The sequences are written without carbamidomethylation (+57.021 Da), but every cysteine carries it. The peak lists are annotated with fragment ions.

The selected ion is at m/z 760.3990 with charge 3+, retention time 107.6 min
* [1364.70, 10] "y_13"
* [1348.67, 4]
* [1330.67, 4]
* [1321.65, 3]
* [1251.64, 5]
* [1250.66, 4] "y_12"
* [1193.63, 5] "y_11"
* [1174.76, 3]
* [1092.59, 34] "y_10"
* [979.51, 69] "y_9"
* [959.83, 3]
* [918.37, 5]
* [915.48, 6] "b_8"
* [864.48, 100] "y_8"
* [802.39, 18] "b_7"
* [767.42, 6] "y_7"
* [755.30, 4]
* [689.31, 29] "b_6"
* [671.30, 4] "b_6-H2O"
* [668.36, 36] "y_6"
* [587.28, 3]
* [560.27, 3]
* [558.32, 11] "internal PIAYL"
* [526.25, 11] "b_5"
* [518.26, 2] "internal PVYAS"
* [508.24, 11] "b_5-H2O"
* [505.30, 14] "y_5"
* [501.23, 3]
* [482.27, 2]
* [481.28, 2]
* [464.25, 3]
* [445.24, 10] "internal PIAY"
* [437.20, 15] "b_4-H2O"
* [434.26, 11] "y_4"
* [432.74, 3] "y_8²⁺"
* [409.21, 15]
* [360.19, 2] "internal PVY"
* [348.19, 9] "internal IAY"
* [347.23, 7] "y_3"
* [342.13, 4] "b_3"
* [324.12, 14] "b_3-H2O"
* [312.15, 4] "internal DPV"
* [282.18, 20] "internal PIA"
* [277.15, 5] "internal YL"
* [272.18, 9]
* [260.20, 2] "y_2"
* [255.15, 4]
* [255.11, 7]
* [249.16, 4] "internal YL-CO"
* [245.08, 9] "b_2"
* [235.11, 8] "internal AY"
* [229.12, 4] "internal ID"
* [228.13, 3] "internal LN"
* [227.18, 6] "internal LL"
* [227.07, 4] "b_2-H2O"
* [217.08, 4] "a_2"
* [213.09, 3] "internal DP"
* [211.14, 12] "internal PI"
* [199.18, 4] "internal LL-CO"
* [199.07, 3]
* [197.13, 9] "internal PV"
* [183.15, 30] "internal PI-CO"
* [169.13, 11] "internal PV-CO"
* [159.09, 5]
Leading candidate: EDPIAYLLNGTIDPVYASSLK
Est. probability: 0.99
Modifications: none | Calculated mass: 2278.1733 Da | Precursor error: +0.8 ppm | Intensity explained: 87% | Source protein: DDHD domain-containing protein (SMACR_08800, A0A8S8ZF57) | Species: Sordaria macrospora | Neutral mass: 2278.175 Da | Stretches of unproven order: E1-D2, I4-A5, L20-K21

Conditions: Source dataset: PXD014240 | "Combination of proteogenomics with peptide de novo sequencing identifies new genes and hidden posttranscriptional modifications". Species sampled: Sordaria macrospora. Sample conditions: strain: R19027 (wild type); genotype: wild type; genome: PRJNA391581; material: mycelium; time: 7 days; medium: BMM liquid medium; method: trypsin digestion, pH 8. Cleaved with trypsin.